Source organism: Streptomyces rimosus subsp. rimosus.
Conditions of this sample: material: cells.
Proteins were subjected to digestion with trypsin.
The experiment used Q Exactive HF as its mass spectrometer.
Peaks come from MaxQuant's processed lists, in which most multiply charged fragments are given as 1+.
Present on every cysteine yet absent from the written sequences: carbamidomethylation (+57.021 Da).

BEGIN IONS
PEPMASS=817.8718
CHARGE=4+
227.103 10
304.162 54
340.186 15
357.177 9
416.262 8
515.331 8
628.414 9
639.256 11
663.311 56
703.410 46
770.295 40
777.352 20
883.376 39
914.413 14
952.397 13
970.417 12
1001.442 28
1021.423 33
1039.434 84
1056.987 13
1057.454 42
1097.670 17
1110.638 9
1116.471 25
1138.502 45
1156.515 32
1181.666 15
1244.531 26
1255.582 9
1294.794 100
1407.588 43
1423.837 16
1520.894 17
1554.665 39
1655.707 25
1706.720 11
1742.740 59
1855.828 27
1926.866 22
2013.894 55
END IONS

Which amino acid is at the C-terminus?
Arginine (R)

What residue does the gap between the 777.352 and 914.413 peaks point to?
Spacing 137.061 -> histidine (H), residue mass 137.059.

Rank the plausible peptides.
- DAHPM[Oxidation]AMLSSVVSALSTFYQDSHNPFDER	95%

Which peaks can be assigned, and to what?
  1039.434 b10-H2O
  1742.740 y14
  663.311 y5
  2013.894 y17
  304.162 y2
  1138.502 b11-H2O
  1407.588 y11
  1057.454 b10
  770.295 b7
  883.376 b8
  1554.665 y12
  1156.515 b11
  1001.442 y8
  1855.828 y15
  1244.531 y10
  1116.471 y9
  1655.707 y13
  1926.866 y16
  777.352 y6
  914.413 y7
  952.397 b9-H2O
  1056.987 y18(2+)
  970.417 b9
  639.256 b6
  1255.582 b12

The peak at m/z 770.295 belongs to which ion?
You are looking at b7 at m/z 770.295, which corresponds to the first 7 residues (DAHPMAM), charge 1+.